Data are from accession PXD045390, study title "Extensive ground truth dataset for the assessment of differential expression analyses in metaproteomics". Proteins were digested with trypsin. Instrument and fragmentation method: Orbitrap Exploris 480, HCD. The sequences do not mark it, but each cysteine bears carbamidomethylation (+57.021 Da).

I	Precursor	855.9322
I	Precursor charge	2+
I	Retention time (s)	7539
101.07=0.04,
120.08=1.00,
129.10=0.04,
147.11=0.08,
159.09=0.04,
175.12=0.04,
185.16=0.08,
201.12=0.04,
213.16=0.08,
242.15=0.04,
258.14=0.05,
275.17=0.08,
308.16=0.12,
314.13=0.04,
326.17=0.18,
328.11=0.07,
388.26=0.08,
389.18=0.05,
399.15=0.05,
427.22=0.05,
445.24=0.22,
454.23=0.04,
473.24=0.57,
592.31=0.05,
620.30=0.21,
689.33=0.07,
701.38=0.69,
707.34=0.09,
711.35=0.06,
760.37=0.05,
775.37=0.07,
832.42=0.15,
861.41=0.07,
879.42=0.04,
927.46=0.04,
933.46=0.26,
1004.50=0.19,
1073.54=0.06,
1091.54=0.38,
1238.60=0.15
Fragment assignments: 101.07 (Q immonium), 120.08 (F immonium), 129.10 (y1-H2O), 147.11 (y1), 242.15 (internal IQ), 258.14 (y2-NH3), 275.17 (y2), 308.16 (b3-H2O), 314.13 (internal PSE), 326.17 (b3), 388.26 (y3), 427.22 (internal PSEI), 445.24 (a4), 473.24 (b4), 592.31 (a5), 620.30 (b5), 689.33 (b6-H2O), 701.38 (y6), 707.34 (b6), 760.37 (b7-H2O), 832.42 (y7), 861.41 (b8-H2O), 879.42 (b8), 933.46 (y8), 1004.50 (y9), 1073.54 (y10-H2O), 1091.54 (y10), 1238.60 (y11)
Putative peptide: [Gln->pyro-Glu]-QTLFFSATMPSEIQK (prob. 90%)
Mods: cyclisation to pyroglutamate on the N-terminus
Calculated mass: 1709.8335 Da
Error: +9.6 ppm
Intensity explained: 88%
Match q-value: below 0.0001
Observed mass: 1709.850 Da